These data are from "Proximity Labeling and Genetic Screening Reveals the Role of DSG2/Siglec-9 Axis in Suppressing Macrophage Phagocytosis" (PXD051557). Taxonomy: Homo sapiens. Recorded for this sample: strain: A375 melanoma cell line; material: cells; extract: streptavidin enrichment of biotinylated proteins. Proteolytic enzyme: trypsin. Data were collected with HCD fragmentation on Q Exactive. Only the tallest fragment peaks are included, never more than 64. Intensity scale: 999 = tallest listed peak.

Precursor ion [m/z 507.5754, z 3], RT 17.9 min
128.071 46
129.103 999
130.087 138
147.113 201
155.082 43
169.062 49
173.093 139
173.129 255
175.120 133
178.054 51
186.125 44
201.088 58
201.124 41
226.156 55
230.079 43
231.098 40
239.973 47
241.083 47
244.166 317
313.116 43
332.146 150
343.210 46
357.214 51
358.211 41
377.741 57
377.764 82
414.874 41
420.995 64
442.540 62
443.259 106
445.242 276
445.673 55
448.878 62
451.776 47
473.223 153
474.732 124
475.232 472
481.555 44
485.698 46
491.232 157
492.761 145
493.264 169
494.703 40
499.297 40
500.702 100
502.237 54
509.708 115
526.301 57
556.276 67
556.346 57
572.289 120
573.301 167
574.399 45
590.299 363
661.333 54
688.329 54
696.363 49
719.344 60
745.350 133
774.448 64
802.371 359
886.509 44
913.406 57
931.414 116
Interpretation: KGM[+15.9949]GTVEGGDQSNPK
Estimated confidence: 99%
Modified residues: oxidation on M3 | Precursor mass error: +7.0 ppm | Share of listed intensity explained: 53% | Protein: Treacle protein (TCOF1, Q13428) | Taxon: Homo sapiens | Precursor neutral mass: 1519.704 Da | Cleavage: one end was not made by the enzyme | Order taken from the database: K1-G2, M3-T5
Marked peaks:
| m/z | ion |
|---|---|
| 147.113 | y1 |
| 244.166 | y2 |
| 358.211 | y3 |
| 445.242 | y4 |
| 573.301 | y5 |
| 688.329 | y6 |
| 745.350 | y7 |
| 802.371 | y8 |
| 931.414 | y9 |
| 186.125 | b2 |
| 491.232 | b5 |
| 590.299 | b6 |
| 719.344 | b7 |
| 129.103 | y1-H2O |
| 130.087 | y1-NH3 |
| 226.156 | y2-H2O |
| 556.276 | y5-NH3 |
| 913.406 | y9-H2O |
| 473.223 | b5-H2O |
| 526.301 | b6-CH4SO |
| 572.289 | b6-H2O |
| 230.079 | int GGD |